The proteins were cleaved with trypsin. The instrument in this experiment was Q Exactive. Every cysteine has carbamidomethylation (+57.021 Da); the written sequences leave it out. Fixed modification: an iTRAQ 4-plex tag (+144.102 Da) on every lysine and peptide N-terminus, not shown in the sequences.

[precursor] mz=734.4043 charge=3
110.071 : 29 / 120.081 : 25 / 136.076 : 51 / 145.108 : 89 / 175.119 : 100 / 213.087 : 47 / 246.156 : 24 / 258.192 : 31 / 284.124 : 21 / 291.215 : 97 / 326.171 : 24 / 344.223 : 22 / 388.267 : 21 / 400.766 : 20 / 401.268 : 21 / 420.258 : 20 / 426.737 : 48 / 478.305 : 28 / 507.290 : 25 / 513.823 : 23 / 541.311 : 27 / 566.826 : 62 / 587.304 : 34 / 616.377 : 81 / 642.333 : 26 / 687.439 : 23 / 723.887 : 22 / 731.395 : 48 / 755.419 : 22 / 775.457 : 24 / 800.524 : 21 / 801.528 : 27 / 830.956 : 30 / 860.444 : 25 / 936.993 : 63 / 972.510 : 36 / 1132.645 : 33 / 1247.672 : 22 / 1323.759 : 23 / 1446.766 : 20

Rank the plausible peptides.
IAPDLTAQDKEDIASVAR
How sure: 0.99

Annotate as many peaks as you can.
intact tag	145.108
y1	175.119
int PD	213.087
y2	246.156
b1	258.192
int APD	284.124
int PDL	326.171
b4	541.311
y9^2	566.826
y6	616.377
y12^2	723.887
y14^2	830.956
y8	860.444
y16^2	936.993
y17^2	972.510
y9	1132.645
y10	1247.672
b10-H2O	1323.759
y12	1446.766

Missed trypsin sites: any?
Missed cleavage count: 1; located after K10.

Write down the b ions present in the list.
b1 and b4.